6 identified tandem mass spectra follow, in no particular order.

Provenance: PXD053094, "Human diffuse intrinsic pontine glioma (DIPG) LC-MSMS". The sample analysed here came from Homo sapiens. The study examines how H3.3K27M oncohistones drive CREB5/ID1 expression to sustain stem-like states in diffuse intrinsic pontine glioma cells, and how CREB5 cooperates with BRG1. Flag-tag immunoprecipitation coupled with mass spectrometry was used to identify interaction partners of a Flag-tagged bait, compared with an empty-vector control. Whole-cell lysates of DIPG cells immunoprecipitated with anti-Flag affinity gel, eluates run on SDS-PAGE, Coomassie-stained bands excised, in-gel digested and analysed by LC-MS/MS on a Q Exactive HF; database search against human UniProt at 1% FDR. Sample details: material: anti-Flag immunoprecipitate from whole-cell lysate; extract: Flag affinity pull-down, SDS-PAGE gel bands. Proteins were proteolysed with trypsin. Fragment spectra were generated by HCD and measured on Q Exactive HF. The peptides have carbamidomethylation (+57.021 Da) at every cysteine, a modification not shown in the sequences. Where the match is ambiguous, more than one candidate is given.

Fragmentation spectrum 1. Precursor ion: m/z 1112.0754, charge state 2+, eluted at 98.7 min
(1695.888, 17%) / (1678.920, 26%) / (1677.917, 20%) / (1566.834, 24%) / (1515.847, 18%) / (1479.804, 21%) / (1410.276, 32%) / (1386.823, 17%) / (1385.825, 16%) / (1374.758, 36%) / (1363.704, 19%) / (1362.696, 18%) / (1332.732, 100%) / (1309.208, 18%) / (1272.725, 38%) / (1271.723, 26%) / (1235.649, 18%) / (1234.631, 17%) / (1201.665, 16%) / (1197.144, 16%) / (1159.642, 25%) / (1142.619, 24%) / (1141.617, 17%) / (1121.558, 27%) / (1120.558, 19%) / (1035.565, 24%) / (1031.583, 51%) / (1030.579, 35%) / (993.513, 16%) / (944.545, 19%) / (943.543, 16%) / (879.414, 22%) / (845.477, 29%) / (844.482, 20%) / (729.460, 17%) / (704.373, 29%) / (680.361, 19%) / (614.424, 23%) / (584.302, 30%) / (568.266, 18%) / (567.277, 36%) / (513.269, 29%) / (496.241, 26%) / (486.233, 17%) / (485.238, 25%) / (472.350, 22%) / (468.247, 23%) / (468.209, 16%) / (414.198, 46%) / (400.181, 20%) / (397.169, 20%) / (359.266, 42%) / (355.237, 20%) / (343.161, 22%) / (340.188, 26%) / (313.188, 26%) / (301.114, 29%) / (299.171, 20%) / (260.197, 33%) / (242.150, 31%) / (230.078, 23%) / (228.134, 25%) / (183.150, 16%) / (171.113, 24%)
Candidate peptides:
  TDTPIESFPTVFAISWGQVK 90%
Mass error: +4.6 ppm
Observed mass: 2222.136 Da
Order not shown by the fragments: T1-I5, P9-V11, F12-I14, S15-K20
Peak labels: b4-H2O 397.169 | y6 704.373 | y9 1035.565 | y12 1332.732 | y13 1479.804 | y14 1566.834 | y15 1695.888

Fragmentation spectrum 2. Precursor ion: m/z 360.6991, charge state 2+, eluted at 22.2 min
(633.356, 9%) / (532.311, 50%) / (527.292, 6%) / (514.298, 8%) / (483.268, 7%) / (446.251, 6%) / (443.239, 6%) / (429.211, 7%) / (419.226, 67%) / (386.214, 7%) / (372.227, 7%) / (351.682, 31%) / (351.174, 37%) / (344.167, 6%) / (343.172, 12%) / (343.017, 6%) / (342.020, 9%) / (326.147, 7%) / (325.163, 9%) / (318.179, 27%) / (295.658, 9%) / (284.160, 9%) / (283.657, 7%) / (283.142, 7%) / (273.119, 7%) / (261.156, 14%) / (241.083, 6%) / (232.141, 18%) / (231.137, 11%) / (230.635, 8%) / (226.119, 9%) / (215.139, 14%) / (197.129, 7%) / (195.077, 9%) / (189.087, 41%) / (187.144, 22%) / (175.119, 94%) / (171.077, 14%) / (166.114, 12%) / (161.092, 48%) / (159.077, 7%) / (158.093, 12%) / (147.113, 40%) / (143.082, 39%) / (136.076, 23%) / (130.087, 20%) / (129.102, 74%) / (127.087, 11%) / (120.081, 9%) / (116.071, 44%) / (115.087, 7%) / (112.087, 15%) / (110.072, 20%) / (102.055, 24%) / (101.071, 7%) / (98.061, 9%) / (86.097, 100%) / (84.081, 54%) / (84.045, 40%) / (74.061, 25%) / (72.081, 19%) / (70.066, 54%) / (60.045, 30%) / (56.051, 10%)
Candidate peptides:
  STLTGNK 99%
Mass error: +3.2 ppm
Observed mass: 719.384 Da
Order not shown by the fragments: none
Peak labels: a1 60.045 | imm. T 74.061 | imm. K-NH3 84.081 | imm. L/I 86.097 | y1-H2O 129.102 | y1-NH3 130.087 | y1 147.113 | a2 161.092 | b2-H2O 171.077 | b2 189.087 | y2 261.156 | int. TGN 273.119 | b3-H2O 284.160 | y3 318.179 | y4 419.226 | y5-H2O 514.298 | y5 532.311 | y6 633.356

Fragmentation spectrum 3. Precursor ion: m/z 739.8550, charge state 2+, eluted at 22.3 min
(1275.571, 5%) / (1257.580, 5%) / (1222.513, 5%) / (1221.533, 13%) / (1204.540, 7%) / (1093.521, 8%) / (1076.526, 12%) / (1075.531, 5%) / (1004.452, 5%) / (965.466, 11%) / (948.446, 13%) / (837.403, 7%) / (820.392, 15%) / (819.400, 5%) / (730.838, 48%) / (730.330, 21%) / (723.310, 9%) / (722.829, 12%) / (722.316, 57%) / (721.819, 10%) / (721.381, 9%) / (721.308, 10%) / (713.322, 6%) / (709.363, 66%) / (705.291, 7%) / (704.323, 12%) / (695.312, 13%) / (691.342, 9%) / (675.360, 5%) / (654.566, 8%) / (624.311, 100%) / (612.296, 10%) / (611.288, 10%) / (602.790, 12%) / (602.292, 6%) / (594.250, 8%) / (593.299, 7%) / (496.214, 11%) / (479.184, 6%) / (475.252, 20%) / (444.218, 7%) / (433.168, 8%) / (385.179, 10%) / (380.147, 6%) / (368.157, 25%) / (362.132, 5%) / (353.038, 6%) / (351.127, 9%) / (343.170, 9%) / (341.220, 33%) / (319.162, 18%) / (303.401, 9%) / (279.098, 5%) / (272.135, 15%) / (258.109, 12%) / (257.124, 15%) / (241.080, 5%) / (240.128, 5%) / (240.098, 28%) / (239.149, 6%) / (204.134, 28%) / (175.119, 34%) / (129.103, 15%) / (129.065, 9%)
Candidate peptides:
  EQQQQQPHGVDGK 99%
Mass error: +3.0 ppm
Observed mass: 1477.695 Da
Order not shown by the fragments: E1-Q2, P7-H8, G9-V10, G12-K13
Peak labels: y1-H2O 129.103 | y2 204.134 | b2-H2O 240.098 | b2-NH3 241.080 | b2 258.109 | y3 319.162 | b3-H2O 368.157 | y5 475.252 | b4-H2O 496.214 | y11-H2O²⁺ 602.292 | y11-NH3²⁺ 602.790 | y7-H2O 691.342 | y7 709.363 | prec-H2O²⁺ 730.838 | y8-H2O 819.400 | y8-NH3 820.392 | y9-NH3 948.446 | y9 965.466 | b8 1004.452 | y10-H2O 1075.531 | y10-NH3 1076.526 | y10 1093.521 | b11-H2O 1257.580 | b11 1275.571

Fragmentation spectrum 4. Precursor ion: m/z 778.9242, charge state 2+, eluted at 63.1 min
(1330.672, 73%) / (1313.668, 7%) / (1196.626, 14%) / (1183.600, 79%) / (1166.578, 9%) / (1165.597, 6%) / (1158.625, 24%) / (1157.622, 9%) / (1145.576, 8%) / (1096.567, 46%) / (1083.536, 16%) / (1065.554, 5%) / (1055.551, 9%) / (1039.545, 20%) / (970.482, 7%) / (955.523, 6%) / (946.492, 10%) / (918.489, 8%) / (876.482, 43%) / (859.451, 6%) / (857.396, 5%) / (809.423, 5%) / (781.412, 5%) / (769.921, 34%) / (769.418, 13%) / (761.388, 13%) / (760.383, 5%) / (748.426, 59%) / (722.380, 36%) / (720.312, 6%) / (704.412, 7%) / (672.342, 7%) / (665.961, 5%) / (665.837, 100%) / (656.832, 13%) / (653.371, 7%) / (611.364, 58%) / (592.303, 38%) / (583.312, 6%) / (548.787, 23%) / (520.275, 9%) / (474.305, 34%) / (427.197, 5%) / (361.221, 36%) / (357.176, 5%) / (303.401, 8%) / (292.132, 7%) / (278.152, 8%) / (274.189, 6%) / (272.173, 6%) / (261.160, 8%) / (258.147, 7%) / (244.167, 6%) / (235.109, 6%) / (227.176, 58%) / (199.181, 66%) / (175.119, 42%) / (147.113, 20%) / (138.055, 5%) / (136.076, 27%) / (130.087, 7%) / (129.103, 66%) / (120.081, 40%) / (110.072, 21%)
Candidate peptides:
  LLFSGYQHHLSVR 99%
Mass error: +5.1 ppm
Observed mass: 1555.834 Da
Order not shown by the fragments: none
Peak labels: imm. H 110.072 | imm. F 120.081 | imm. Y 136.076 | y1 175.119 | a2 199.181 | b2 227.176 | int. FS 235.109 | int. LF 261.160 | y2 274.189 | int. YQ 292.132 | y3 361.221 | y4 474.305 | y8²⁺ 520.275 | y9²⁺ 548.787 | y10²⁺ 592.303 | y5 611.364 | y11-H2O²⁺ 656.832 | y11²⁺ 665.837 | y12²⁺ 722.380 | y6 748.426 | prec-H2O²⁺ 769.921 | b7 809.423 | y7-NH3 859.451 | y7 876.482 | y8 1039.545 | a9 1055.551 | b9 1083.536 | y9 1096.567 | y10-H2O 1165.597 | y10-NH3 1166.578 | y10 1183.600 | b10 1196.626 | y11 1330.672

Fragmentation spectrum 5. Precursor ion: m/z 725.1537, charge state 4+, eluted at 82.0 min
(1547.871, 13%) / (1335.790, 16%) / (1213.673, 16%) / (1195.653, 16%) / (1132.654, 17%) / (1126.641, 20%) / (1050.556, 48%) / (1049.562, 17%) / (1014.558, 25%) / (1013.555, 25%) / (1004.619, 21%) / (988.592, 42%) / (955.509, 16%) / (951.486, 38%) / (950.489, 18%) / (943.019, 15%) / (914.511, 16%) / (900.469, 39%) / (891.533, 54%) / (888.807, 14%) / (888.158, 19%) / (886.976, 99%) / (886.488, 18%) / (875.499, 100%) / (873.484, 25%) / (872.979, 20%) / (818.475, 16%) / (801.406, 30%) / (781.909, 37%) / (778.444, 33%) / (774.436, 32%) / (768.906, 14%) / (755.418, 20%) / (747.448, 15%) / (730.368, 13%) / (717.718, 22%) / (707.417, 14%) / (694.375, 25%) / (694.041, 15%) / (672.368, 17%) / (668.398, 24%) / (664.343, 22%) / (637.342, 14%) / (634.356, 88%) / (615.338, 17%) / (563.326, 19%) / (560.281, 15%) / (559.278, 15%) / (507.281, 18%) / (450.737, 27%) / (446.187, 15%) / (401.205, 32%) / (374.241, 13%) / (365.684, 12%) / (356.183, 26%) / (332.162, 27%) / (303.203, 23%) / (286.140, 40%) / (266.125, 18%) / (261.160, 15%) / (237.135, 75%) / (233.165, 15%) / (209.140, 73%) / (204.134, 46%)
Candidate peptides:
  HVHQIDAVLLSHPDPLHLGALPYAVGK 99%
Mass error: +5.0 ppm
Observed mass: 2896.586 Da
Order not shown by the fragments: H1-V2, H3-I5, P13-D14, P15-L16, P22-Y23, G26-K27
Peak labels: y2 204.134 | a2 209.140 | b2 237.135 | int. HQ 266.125 | int. DAV 286.140 | y3 303.203 | int. PYA 332.162 | b3-H2O 356.183 | b6²⁺ 365.684 | y4 374.241 | b7²⁺ 401.205 | b8²⁺ 450.737 | b9²⁺ 507.281 | int. PDPLH 560.281 | y11²⁺ 563.326 | b5 615.338 | y6 634.356 | b17³⁺ 637.342 | y13²⁺ 668.398 | b19³⁺ 694.041 | b19³⁺+i 694.375 | b20³⁺ 717.718 | b6 730.368 | y7 747.448 | b21³⁺ 755.418 | y15²⁺ 774.436 | b14²⁺ 781.909 | b7 801.406 | y8 818.475 | y9 875.499 | y17²⁺ 886.488 | b16²⁺ 886.976 | b8 900.469 | y18²⁺ 943.019 | b17²⁺ 955.509 | y10 988.592 | b9 1013.555 | b9+i 1014.558 | b10 1126.641 | b11-H2O 1195.653 | b11 1213.673 | y13 1335.790 | y15 1547.871

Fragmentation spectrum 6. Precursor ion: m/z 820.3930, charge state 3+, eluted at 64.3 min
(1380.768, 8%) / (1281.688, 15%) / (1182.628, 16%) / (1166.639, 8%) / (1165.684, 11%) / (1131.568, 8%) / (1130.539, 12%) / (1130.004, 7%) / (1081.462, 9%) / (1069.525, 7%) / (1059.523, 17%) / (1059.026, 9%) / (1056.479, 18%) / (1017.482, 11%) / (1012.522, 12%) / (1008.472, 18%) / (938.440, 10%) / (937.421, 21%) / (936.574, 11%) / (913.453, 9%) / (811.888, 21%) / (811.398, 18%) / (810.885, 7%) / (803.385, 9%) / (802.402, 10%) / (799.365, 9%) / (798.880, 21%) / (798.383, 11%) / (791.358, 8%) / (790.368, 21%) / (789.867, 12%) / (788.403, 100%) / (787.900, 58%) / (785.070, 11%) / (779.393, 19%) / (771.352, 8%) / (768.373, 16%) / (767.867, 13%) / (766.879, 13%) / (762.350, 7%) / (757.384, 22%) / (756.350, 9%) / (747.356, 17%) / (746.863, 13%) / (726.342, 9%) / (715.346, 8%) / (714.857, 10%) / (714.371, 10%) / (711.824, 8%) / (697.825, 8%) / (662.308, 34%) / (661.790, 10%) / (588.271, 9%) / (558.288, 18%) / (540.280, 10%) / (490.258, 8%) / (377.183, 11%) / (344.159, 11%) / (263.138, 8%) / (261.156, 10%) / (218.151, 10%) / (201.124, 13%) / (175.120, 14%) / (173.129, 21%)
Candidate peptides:
  SLFPGHPHSAYEQAFQGDESVR 90%
Mass error: +11.0 ppm
Observed mass: 2458.157 Da
Order not shown by the fragments: S1-L2, P4-Q13, G17-D18, E19-V21
Peak labels: a2 173.129 | y1 175.120 | b2 201.124 | y4 490.258 | y5-NH3 588.271 | y6 662.308 | b13²⁺ 726.342 | y7 790.368 | y8 937.421 | y9 1008.472 | y19²⁺ 1056.479 | y20²⁺ 1130.004